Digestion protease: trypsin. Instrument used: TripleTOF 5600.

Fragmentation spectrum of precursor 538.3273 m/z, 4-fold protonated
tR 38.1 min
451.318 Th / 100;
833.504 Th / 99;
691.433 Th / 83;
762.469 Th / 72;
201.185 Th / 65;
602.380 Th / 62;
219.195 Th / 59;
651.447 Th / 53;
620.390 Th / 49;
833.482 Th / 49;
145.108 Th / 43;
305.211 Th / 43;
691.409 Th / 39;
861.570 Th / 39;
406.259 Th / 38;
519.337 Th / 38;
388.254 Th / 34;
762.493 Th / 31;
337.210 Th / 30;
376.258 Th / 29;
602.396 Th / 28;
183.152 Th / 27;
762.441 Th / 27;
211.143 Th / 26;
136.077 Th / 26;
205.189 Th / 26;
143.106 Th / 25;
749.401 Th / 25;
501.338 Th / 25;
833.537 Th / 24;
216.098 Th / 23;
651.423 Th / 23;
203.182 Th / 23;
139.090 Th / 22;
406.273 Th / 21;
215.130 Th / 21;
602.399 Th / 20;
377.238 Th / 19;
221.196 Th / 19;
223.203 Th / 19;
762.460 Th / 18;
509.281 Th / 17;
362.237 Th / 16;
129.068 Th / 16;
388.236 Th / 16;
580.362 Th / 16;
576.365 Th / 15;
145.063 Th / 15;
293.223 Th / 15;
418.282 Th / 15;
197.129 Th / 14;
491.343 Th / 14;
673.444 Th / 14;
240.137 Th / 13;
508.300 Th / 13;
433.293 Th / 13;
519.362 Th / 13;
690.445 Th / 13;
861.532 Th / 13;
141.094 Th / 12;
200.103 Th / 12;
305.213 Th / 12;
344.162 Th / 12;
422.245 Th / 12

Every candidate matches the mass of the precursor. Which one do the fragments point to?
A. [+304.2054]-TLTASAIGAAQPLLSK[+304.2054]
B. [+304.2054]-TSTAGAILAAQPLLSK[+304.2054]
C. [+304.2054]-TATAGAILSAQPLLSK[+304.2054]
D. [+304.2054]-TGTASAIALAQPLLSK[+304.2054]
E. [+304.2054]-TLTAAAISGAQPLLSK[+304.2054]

Choice E ([+304.2054]-TLTAAAISGAQPLLSK[+304.2054]). The b and y ion matches total 7 for A, 4 for B, 4 for C, 4 for D and 9 for E.

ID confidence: near certain, 99%
Labelled peaks: 216.098 int SGA, 305.213 tag ion, 406.259 b1, 451.318 y1, 491.343 a2, 501.338 b2-H2O, 519.337 b2, 602.380 b3-H2O, 620.390 b3, 651.423 y3, 691.433 b4, 762.469 b5, 833.504 b6, 861.570 y5